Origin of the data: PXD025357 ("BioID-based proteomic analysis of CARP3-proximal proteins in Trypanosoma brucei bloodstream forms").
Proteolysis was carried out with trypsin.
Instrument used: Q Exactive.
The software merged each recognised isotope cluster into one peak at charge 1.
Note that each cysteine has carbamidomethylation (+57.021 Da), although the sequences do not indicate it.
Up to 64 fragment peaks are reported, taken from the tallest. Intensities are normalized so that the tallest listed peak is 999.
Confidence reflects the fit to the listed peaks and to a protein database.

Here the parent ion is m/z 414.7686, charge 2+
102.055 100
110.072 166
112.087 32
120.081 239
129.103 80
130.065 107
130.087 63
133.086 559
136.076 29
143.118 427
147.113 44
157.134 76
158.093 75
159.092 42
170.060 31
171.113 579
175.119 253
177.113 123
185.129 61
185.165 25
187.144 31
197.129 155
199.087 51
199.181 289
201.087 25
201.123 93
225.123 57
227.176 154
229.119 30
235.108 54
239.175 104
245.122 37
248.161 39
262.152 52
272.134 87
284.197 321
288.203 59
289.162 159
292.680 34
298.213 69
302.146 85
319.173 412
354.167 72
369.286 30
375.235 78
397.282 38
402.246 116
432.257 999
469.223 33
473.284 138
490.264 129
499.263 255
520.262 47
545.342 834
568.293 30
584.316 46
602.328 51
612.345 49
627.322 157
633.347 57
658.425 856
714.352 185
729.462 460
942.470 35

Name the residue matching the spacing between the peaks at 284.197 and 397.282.
Taking the difference yields 113.085, in agreement with leucine or isoleucine (L/I), residue mass 113.084.

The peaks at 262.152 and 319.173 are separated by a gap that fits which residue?
The match is glycine (G): gap 57.021, residue mass 57.021.

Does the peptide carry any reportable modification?
None.

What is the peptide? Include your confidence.
VALLIGSR
Confidence: 0.99

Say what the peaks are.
{"175.119": "y1+", "262.152": "y2+", "319.173": "y3+", "432.257": "y4+", "545.342": "y5+", "658.425": "y6+", "729.462": "y7+", "171.113": "b2+", "284.197": "b3+", "397.282": "b4+", "158.093": "y1-NH3+", "245.122": "y2-NH3+", "302.146": "y3-NH3+", "143.118": "a2+", "369.286": "a4+", "157.134": "int(AL-CO)", "185.129": "int(AL)", "199.181": "int(LL-CO)", "227.176": "int(LL)", "298.213": "int(ALL)", "112.087": "imm(R-NH3)"}

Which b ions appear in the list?
b2, b3 and b4.